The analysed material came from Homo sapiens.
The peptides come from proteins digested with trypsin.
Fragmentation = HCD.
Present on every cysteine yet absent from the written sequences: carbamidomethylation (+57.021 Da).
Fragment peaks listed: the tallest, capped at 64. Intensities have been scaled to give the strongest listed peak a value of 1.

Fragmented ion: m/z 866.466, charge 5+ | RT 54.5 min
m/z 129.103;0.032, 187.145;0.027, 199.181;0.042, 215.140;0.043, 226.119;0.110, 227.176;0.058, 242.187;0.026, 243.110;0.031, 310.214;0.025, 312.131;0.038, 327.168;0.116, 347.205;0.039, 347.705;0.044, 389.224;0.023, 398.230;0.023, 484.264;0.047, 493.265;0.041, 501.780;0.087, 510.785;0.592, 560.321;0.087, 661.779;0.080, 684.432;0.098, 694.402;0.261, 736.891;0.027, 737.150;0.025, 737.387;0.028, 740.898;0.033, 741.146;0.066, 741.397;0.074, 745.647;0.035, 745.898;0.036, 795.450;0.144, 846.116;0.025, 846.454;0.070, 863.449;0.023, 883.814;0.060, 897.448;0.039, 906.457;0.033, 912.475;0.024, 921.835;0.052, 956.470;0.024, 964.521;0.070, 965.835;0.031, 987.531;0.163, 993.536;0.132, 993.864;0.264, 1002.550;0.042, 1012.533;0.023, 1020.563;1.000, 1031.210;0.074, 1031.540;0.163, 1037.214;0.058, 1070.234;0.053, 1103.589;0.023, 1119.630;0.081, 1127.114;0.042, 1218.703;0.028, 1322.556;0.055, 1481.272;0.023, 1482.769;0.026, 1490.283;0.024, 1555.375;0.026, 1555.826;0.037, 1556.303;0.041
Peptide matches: {"LLLKTDPTERLTITQFMNHPWIN[Deamidated]QSMVVPQTPLHTAR": "outside chance, 35%", "LLLKTDPTERLTITQFMNHPWINQSMVVPQTPLHTAR picked at isotope +1": "outside chance, 25%", "LLLKTDPTERLTITQFMNHPWINQ[Deamidated]SMVVPQTPLHTAR": "outside chance, 25%"}
Protein match: MAP kinase-activated protein kinase 3 (MAPKAPK3, Q16644)
Protein positions: 283-319
Neutral mass: 4327.294 Da
Peak labels (first sequence):
m/z 129.103;0.032 "unassigned", 187.145;0.027 "internal LT-28", 199.181;0.042 "a(2)", 215.140;0.043 "internal LT", 226.119;0.110 "internal PQ", 227.176;0.058 "b(2)", 242.187;0.026 "internal LK", 243.110;0.031 "unassigned", 310.214;0.025 "unassigned", 312.131;0.038 "unassigned", 327.168;0.116 "internal PQT", 347.205;0.039 "y(3)", 347.705;0.044 "y(6)(2+)", 389.224;0.023 "y(7)-18(2+)", 398.230;0.023 "y(7)(2+)", 484.264;0.047 "y(4)", 493.265;0.041 "unassigned", 501.780;0.087 "y(9)-18(2+)", 510.785;0.592 "y(9)(2+)", 560.321;0.087 "y(10)(2+)", 661.779;0.080 "unassigned", 684.432;0.098 "b(6)", 694.402;0.261 "y(6)", 736.891;0.027 "unassigned", 737.150;0.025 "unassigned", 737.387;0.028 "unassigned", 740.898;0.033 "unassigned", 741.146;0.066 "unassigned", 741.397;0.074 "unassigned", 745.647;0.035 "unassigned", 745.898;0.036 "unassigned", 795.450;0.144 "y(7)", 846.116;0.025 "b(21)(3+)", 846.454;0.070 "b(21)(3+) M+1", 863.449;0.023 "unassigned", 883.814;0.060 "b(22)(3+)", 897.448;0.039 "unassigned", 906.457;0.033 "unassigned", 912.475;0.024 "unassigned", 921.835;0.052 "unassigned", 956.470;0.024 "unassigned", 964.521;0.070 "unassigned", 965.835;0.031 "unassigned", 987.531;0.163 "unassigned", 993.536;0.132 "unassigned", 993.864;0.264 "b(25)(3+)", 1002.550;0.042 "y(9)-18", 1012.533;0.023 "unassigned", 1020.563;1.000 "y(9)", 1031.210;0.074 "unassigned", 1031.540;0.163 "unassigned", 1037.214;0.058 "unassigned", 1070.234;0.053 "unassigned", 1103.589;0.023 "b(28)(3+)", 1119.630;0.081 "y(10)", 1127.114;0.042 "b(19)(2+)", 1218.703;0.028 "y(11)", 1322.556;0.055 "unassigned", 1481.272;0.023 "b(25)-18(2+)", 1482.769;0.026 "unassigned", 1490.283;0.024 "b(25)(2+)", 1555.375;0.026 "unassigned", 1555.826;0.037 "unassigned", 1556.303;0.041 "unassigned"